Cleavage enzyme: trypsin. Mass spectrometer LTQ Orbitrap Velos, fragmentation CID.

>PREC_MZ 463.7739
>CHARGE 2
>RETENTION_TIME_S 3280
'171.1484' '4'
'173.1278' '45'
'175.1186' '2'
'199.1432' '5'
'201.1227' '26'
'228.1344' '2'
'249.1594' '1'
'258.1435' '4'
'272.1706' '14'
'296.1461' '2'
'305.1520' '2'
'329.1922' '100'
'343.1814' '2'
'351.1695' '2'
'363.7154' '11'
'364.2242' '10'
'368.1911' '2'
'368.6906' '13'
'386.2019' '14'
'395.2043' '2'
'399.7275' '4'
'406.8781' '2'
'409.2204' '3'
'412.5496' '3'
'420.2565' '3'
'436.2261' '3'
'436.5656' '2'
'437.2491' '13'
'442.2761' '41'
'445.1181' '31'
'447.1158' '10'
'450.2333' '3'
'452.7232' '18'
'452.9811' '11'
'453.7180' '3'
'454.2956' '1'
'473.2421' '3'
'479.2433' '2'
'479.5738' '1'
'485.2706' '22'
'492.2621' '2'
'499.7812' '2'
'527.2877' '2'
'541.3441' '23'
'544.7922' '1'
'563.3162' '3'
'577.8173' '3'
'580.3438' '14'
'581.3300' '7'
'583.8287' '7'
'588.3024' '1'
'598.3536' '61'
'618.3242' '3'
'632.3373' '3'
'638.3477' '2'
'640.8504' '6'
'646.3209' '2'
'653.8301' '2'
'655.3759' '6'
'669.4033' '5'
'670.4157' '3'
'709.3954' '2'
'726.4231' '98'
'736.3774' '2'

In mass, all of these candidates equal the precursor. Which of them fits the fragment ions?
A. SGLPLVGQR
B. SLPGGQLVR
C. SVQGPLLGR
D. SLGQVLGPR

It is D, SLGQVLGPR.

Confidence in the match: 99%
Interpreted peaks: 173.1278 a2, 175.1186 y1, 201.1227 b2, 228.1344 int QV, 258.1435 b3, 272.1706 y2, 329.1922 y3, 363.7154 y7^2+, 368.1911 b4-H2O, 386.2019 b4, 420.2565 y8^2+, 442.2761 y4, 485.2706 b5, 541.3441 y5, 580.3438 b6-H2O, 581.3300 b6-NH3, 598.3536 b6, 638.3477 b7-NH3, 655.3759 b7, 669.4033 y6, 709.3954 y7-NH3, 726.4231 y7